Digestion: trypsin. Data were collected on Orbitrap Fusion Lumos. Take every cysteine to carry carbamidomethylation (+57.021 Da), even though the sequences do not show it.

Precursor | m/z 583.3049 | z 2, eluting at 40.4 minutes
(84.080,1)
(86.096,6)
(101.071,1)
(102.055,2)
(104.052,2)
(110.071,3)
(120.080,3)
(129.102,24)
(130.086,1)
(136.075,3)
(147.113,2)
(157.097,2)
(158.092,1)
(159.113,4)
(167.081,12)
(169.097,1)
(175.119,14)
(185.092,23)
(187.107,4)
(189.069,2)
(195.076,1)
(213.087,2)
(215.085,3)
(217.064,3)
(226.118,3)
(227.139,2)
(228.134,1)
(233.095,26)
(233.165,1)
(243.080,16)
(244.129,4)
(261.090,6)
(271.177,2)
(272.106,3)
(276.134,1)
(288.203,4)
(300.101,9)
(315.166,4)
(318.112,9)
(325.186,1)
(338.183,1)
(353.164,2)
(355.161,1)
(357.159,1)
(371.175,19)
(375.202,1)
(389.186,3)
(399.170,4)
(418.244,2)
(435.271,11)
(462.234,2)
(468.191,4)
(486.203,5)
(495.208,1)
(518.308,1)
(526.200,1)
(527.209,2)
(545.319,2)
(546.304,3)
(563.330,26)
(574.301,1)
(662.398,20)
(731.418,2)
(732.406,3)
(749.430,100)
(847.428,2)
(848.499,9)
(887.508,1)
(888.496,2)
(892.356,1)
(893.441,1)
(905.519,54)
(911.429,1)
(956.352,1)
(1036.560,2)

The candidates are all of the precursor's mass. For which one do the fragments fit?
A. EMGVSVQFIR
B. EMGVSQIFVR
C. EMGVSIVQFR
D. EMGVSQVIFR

A, namely EMGVSVQFIR.

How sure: 0.99
Explained peaks: y1 175.119; y2 288.203; y3 435.271; y4 563.330; y5 662.398; y6 749.430; y7 848.499; y8 905.519; y9 1036.560; b2 261.090; b3 318.112; y1-NH3 158.092; y2-NH3 271.177; y3-NH3 418.244; y4-H2O 545.319; y4-NH3 546.304; y6-H2O 731.418; y6-NH3 732.406; y8-H2O 887.508; y8-NH3 888.496; b2-H2O 243.080; b3-H2O 300.101; b4-H2O 399.170; b5-H2O 486.203; a1 102.055; a2 233.095; parent-H2O^2 574.301; internal GV-CO 129.102; internal GV 157.097; internal VS-CO 159.113; internal VS-H2O 169.097; internal VS 187.107; internal MG 189.069; internal GVS-H2O 226.118; internal VQ 228.134; internal GVS 244.129; internal QF 276.134; internal SVQ 315.166; internal VQF 375.202; internal SVQF 462.234; L/I immonium 86.096; Q immonium 101.071; M immonium 104.052; F immonium 120.080